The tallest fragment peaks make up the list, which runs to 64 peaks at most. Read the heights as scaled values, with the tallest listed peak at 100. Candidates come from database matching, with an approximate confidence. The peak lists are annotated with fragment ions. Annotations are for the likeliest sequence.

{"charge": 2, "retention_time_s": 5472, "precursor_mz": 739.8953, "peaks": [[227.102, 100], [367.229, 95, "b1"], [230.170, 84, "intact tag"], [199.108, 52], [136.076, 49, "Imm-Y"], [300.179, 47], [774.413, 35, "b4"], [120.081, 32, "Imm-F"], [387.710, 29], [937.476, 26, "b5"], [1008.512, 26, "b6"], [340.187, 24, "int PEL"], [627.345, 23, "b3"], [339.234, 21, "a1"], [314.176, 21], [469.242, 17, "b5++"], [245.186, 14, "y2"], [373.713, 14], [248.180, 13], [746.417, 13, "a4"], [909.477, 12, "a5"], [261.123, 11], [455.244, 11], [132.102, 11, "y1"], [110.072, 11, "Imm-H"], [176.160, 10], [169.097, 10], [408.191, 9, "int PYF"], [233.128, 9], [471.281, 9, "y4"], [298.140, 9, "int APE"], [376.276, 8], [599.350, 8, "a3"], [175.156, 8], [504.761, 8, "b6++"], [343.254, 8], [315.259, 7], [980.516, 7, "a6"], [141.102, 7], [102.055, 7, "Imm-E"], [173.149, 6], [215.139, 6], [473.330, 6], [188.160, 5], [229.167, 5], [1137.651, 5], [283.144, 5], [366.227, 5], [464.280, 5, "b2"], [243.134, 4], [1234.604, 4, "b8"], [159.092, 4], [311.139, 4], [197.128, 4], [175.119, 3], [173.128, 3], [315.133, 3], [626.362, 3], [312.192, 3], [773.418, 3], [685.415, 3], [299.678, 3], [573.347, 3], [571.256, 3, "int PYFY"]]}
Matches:
1. (+229.16)-HPYFYAPELL (prob. 0.99)
Formula: C71[13C]4H104N13[15N]O17
Calculated mass: 1477.7808 Da
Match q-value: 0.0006
Precursor neutral mass: 1477.776 Da
Peptide ends: one end was not made by the enzyme

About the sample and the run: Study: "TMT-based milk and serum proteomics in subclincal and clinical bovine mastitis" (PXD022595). The biological source of the sample is Bos taurus. Recorded for this sample: material: serum. Enzymatic digestion was performed using trypsin. Acquisition instrument: Q Exactive.